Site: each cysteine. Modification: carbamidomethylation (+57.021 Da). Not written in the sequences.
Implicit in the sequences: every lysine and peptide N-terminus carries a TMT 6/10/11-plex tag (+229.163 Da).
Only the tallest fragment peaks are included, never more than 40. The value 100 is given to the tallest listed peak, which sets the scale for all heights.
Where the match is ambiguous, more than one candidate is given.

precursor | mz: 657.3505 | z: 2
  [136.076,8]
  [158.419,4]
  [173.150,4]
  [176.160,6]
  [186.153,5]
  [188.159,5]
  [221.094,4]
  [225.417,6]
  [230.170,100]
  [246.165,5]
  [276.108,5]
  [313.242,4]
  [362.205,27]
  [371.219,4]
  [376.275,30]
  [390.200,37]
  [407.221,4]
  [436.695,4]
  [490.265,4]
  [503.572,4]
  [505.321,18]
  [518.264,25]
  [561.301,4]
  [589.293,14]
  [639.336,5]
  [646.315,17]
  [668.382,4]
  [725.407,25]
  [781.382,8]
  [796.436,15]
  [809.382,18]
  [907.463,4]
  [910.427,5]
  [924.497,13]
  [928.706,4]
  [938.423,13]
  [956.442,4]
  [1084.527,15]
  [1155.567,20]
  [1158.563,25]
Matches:
#1 CQAGYEK 99%
Elemental formula: C51[13C]8H94N12[15N]2O17S
Error: +1.0 ppm
Backbone bonds with an ion: 6 of 6
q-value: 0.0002
Organism: Homo sapiens
Neutral mass: 1312.686 Da
Order not shown by the fragments: none
Annotated peaks:
  [136.076,8] imm. Y
  [158.419,4] ?
  [173.150,4] ?
  [176.160,6] ?
  [186.153,5] ?
  [188.159,5] ?
  [221.094,4] ?
  [225.417,6] ?
  [230.170,100] intact tag
  [246.165,5] ?
  [276.108,5] ?
  [313.242,4] ?
  [362.205,27] a1
  [371.219,4] ?
  [376.275,30] y1
  [390.200,37] b1
  [407.221,4] ?
  [436.695,4] ?
  [490.265,4] a2
  [503.572,4] ?
  [505.321,18] y2
  [518.264,25] b2
  [561.301,4] a3
  [589.293,14] b3
  [639.336,5] ?
  [646.315,17] b4
  [668.382,4] y3
  [725.407,25] y4
  [781.382,8] a5
  [796.436,15] y5
  [809.382,18] b5
  [907.463,4] y6-NH3
  [910.427,5] a6
  [924.497,13] y6
  [928.706,4] ?
  [938.423,13] b6
  [956.442,4] ?
  [1084.527,15] ?
  [1155.567,20] ?
  [1158.563,25] ?

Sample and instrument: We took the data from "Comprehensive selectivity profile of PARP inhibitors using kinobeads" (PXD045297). The sample was sourced from Homo sapiens. The sample: material: lysate mix of HEK293, K-562, HepG2 cells and placenta; method: kinobeads pull-down, TMT labelled. The proteins were cleaved with trypsin.